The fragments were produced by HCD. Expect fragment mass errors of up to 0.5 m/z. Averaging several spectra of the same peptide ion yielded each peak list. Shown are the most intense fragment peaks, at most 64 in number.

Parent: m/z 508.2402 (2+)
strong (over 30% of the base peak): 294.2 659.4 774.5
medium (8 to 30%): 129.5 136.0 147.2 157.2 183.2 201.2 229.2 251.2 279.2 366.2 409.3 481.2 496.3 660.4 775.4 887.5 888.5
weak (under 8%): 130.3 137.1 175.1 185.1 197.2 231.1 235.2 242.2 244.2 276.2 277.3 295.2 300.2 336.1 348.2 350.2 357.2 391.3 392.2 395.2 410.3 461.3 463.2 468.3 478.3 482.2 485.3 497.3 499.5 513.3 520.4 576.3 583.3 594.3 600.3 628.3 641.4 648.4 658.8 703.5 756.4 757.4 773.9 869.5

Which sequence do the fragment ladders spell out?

A neutral mass of 1014.466 Da follows from the precursor at m/z 508.2402 with charge 2+.

For the y series, read from the C-terminus and start from water plus a proton (19.018):
y1 147.2: +128.2 = K/Q
y2 294.2: +147.0 = F
y3 409.3: +115.1 = D
y4 496.3: +87.0 = S
y5 659.4: +163.1 = Y
y6 774.5: +115.1 = D
y7 887.5: +113.0 = L/I
Delta (MH+ - last y): 128.0 = maybe K/Q, or A + G; order not shown

The b ions, taken from the N-terminus, build up from a proton (1.007):
b 242.2: +241.2 = maybe K/Q + L/I; order not shown
b 357.2: +115.0 = D
b 520.4: +163.2 = Y

Partial sequence: [gap 128.0]LDYSDF(K/Q). Mass does not tell L from I, so L stands for either.

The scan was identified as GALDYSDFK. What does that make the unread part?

128.0 = GA (calculated 128.059)
Total: 1014.466 Da calculated, 1014.466 Da from the precursor.

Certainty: 0.99
Fragment matches:
| m/z | ion |
|---|---|
| 147.2 | y1 |
| 294.2 | y2 |
| 409.3 | y3 |
| 496.3 | y4 |
| 659.4 | y5 |
| 774.5 | y6 |
| 887.5 | y7 |
| 242.2 | b3 |
| 357.2 | b4 |
| 520.4 | b5 |
| 276.2 | y2-H2O |
| 391.3 | y3-H2O |
| 392.2 | y3-NH3 |
| 478.3 | y4-H2O |
| 641.4 | y5-H2O |
| 756.4 | y6-H2O |
| 136.0 | imm. Y |
| 410.3 | y3 M+1 |
| 497.3 | y4 M+1 |
| 660.4 | y5 M+1 |
| 775.4 | y6 M+1 |
| 888.5 | y7 M+1 |